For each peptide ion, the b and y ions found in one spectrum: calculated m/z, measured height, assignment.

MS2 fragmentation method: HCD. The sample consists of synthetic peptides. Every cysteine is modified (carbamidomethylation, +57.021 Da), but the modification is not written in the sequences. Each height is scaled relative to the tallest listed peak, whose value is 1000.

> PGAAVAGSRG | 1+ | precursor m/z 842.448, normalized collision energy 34
(155.081,100) "b2"
(226.119,268) "b3"
(297.156,1000) "b4"
(396.224,367) "b5"
(447.231,151) "y5"
(467.261,236) "b6"
(767.416,267) "b9"

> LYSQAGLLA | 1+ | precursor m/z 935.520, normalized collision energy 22
(203.139,9) "y2"
(277.155,33) "b2"
(316.223,2) "y3"
(364.187,12) "b3"
(373.245,8) "y4"
(444.282,58) "y5"
(492.245,83) "b4"
(563.282,237) "b5"
(572.340,80) "y6"
(620.304,194) "b6"
(659.372,177) "y7"
(733.388,1000) "b7"
(822.436,10) "y8"
(846.472,906) "b8"

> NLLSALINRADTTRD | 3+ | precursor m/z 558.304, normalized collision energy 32
(134.045,5) "y1"
(228.134,166) "b2"
(290.146,4) "y2"
(341.218,88) "b3"
(391.194,2) "y3"
(417.707,6) "y7(2+)"
(428.250,6) "b4"
(474.728,24) "y8(2+)"
(492.241,78) "y4"
(499.287,4) "b5"
(531.270,59) "y9(2+)"
(587.812,102) "y10(2+)"
(607.268,8) "y5"
(623.331,160) "y11(2+)"
(666.847,875) "y12(2+)"
(678.305,16) "y6"
(723.389,1000) "y13(2+)"
(779.931,21) "y14(2+)"

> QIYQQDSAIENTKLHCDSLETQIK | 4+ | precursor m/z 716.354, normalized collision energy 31
(147.113,521) "y1"
(242.150,304) "b2"
(260.197,239) "y2"
(405.213,144) "b3"
(489.303,335) "y4"
(533.272,95) "b4"
(615.793,224) "y10(2+)"
(661.330,101) "b5"
(667.342,230) "y17(3+)"
(672.335,117) "y11(2+)"
(696.353,148) "y18(3+)"
(734.695,212) "y19(3+)"
(736.382,220) "y12(2+)"
(760.373,100) "b13(2+)"
(776.357,131) "b6"
(777.381,141) "y20(3+)"
(786.906,252) "y13(2+)"
(816.915,128) "b14(2+)"
(818.462,291) "y7"
(843.928,584) "y14(2+)"
(874.422,143) "y22(3+)"
(908.449,1000) "y15(2+)"
(933.489,251) "y8"
(964.991,481) "y16(2+)"
(1000.510,300) "y17(2+)"
(1093.519,328) "y9"
(1101.539,308) "y19(2+)"
(1229.598,118) "y21(2+)"
(1230.578,308) "y10"
(1343.662,189) "y11"

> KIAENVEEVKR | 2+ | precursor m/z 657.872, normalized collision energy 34
(175.119,283) "y1"
(242.186,109) "b2"
(303.214,58) "y2"
(313.223,55) "b3"
(402.282,94) "y3"
(437.243,30) "y7(2+)"
(442.266,49) "b4"
(501.764,26) "y8(2+)"
(531.325,109) "y4"
(537.283,219) "y9(2+)"
(556.309,13) "b5"
(593.825,85) "y10(2+)"
(655.377,38) "b6"
(660.367,231) "y5"
(759.436,149) "y6"
(784.420,12) "b7"
(873.479,296) "y7"
(913.463,21) "b8"
(1002.521,244) "y8"
(1012.531,26) "b9"
(1073.559,1000) "y9"
(1140.626,18) "b10"
(1186.643,268) "y10"

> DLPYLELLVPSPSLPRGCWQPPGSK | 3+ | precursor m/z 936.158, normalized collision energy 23
(229.118,10) "b2"
(243.140,15) "y5(2+)"
(326.171,22) "b3"
(485.272,70) "y5"
(489.234,32) "b4"
(602.318,53) "b5"
(635.311,12) "y11(2+)"
(691.854,5) "y12(2+)"
(731.361,68) "b6"
(783.896,33) "y14(2+)"
(827.412,30) "y15(2+)"
(844.445,114) "b7"
(875.938,1000) "y16(2+)"
(925.473,446) "y17(2+)"
(957.529,112) "b8"
(982.015,241) "y18(2+)"
(1038.557,127) "y19(2+)"
(1056.598,100) "b9"
(1103.078,147) "y20(2+)"
(1159.620,42) "y21(2+)"
(1241.152,18) "y22(2+)"
(1269.616,8) "y11"
(1289.678,17) "y23(2+)"
(1750.869,8) "y16"

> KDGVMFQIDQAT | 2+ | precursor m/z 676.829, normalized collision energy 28
(120.066,793) "y1"
(191.103,546) "y2"
(244.129,317) "b2"
(301.151,301) "b3"
(319.161,111) "y3"
(400.219,399) "b4"
(403.697,273) "b7(2+)"
(434.188,138) "y4"
(460.239,109) "b8(2+)"
(517.752,309) "b9(2+)"
(531.260,662) "b5"
(547.272,84) "y5"
(581.782,296) "b10(2+)"
(617.300,564) "b11(2+)"
(675.331,100) "y6"
(678.328,578) "b6"
(806.387,1000) "b7"
(919.471,824) "b8"
(1034.498,817) "b9"
(1162.556,603) "b10"
(1233.593,124) "b11"